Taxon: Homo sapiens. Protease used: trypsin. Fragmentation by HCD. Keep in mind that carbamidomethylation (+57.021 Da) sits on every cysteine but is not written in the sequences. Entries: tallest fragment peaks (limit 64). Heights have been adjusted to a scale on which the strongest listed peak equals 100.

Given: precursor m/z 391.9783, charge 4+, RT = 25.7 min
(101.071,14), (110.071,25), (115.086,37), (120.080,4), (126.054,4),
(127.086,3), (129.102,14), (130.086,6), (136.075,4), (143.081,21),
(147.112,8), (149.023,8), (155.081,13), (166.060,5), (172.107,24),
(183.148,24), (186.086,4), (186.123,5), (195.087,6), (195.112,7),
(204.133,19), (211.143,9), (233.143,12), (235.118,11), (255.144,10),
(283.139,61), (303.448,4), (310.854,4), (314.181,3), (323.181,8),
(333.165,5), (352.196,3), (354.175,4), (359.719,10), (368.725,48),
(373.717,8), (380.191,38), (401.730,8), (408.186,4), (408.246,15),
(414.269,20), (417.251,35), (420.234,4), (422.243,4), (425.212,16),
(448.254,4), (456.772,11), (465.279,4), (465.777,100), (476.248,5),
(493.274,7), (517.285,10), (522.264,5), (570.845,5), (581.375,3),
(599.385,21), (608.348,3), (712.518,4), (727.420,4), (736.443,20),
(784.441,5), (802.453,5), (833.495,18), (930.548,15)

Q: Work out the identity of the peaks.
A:
147.112,y1
204.133,y2
414.269,y4
599.385,y6
736.443,y7
368.725,y7++
833.495,y8
417.251,y8++
930.548,y9
465.777,y9++
310.854,y9+++
570.845,y11++
143.081,b2
425.212,b5
522.264,b6
129.102,y1-H2O
130.086,y1-NH3
186.123,y2-H2O
408.186,b5-NH3
115.086,a2
127.086,int PG-CO
155.081,int PG
183.148,int PL-CO
186.086,int GQ
195.087,int HG
195.112,int PP
211.143,int PL
235.118,int PH
283.139,int PGQ
323.181,int HGK
354.175,int APGQ
380.191,int PGQP
420.234,int PHGK
493.274,int PGQPL
517.285,int PPHGK
101.071,imm Q
110.071,imm H

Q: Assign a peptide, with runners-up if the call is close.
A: AAPGQPLPPHGKPLGK (confidence 0.99)

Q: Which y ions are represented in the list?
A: y1, y2, y4, y6, y7, y8, y9 and y11.

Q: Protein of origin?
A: Cytoplasmic dynein 2 heavy chain 1 (DYNC2H1, Q8NCM8), residues 2586 to 2601.